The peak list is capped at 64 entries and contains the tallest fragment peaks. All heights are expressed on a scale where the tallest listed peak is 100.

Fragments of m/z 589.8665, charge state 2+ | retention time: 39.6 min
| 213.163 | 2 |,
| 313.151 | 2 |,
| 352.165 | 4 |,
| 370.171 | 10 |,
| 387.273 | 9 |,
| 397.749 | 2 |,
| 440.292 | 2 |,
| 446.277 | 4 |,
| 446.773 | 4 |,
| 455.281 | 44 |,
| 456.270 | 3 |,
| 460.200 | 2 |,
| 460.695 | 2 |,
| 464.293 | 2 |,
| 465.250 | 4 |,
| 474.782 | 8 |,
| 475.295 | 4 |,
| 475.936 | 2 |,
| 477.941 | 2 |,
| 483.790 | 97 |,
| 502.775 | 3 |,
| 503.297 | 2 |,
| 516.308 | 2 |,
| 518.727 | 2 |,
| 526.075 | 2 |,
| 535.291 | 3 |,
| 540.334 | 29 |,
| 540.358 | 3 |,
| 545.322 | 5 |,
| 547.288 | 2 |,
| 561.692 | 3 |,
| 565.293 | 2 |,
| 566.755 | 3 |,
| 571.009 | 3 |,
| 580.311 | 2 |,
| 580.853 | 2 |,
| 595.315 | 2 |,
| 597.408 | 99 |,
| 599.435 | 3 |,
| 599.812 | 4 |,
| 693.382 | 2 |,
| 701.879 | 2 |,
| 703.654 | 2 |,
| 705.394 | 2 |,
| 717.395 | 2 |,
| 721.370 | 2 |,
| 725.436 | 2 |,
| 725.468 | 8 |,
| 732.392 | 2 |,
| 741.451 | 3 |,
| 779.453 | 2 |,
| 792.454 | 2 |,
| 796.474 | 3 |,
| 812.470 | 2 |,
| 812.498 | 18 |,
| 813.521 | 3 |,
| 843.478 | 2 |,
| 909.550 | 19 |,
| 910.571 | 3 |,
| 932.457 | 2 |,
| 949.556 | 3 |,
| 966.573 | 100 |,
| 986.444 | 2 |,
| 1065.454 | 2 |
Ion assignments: 387.273: y3; 597.408: y5; 725.468: y6; 812.498: y7; 909.550: y8; 455.281: y8^2; 966.573: y9; 483.790: y9^2; 540.334: y10^2; 213.163: b2; 792.454: b8; 397.749: y7-H2O^2; 446.277: y8-H2O^2; 949.556: y9-NH3; 474.782: y9-H2O^2; 565.293: b6-NH3; 313.151: int(PSQ); 370.171: int(GPSQ)
Top candidate: VIGPSQPILVR
Estimated confidence: confident
Other possibilities: none
Calculated monoisotopic mass: 1177.7183 Da | Precursor error: +0.1 ppm | Backbone bonds with an ion: 7 of 10 | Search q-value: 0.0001 | Species: Bos taurus | Precursor neutral mass: 1177.718 Da | Order not fixed by the main ion series: P7-I8, L9-R11

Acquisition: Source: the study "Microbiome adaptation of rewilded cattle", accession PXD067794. The sample is from Bos taurus. Sample conditions: material: feces; setting: rewilded free-ranging herd, forest and coastal foraging; extract: microbial cell protein, in-gel tryptic digest. Peptides were generated by digestion with trypsin. Spectrometer: timsTOF Pro.